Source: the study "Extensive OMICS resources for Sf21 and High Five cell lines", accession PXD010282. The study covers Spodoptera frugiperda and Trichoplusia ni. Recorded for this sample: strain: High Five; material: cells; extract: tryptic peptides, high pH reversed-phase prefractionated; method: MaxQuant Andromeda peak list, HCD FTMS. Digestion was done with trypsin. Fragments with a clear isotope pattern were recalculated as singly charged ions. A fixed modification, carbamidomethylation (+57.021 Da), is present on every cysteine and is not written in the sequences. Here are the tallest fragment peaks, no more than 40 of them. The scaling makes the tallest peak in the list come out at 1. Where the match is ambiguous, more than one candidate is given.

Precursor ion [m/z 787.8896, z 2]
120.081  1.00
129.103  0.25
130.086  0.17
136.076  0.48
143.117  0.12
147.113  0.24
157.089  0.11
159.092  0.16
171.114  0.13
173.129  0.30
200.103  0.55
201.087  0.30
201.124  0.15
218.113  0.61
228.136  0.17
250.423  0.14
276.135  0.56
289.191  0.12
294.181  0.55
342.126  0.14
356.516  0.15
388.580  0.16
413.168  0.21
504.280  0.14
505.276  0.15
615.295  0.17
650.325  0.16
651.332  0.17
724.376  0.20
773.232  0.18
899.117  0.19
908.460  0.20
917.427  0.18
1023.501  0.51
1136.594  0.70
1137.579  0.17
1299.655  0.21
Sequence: GAFYLDKEEEVFK
Probability correct: 99%
Modifications: none
Calculated monoisotopic mass: 1573.7664 Da
Precursor mass error: -1.1 ppm
Matched intensity: 53%
Bonds covered: 7 of 12
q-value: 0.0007
From protein: Microfibrillar-associated protein 1 (LOC113503395, A0A7E5WK96)
Residues: 350-362
Neutral mass: 1573.765 Da
Labelled peaks: 147.113 (y(1)); 294.181 (y(2)); 651.332 (y(5)); 908.460 (y(7)); 1023.501 (y(8)); 1136.594 (y(9)); 1299.655 (y(10)); 650.325 (y(10)(2+)); 276.135 (b(3)); 129.103 (y(1)-H2O); 130.086 (y(1)-NH3); 504.280 (y(4)-H2O); 120.081 (imm(F)); 136.076 (imm(Y))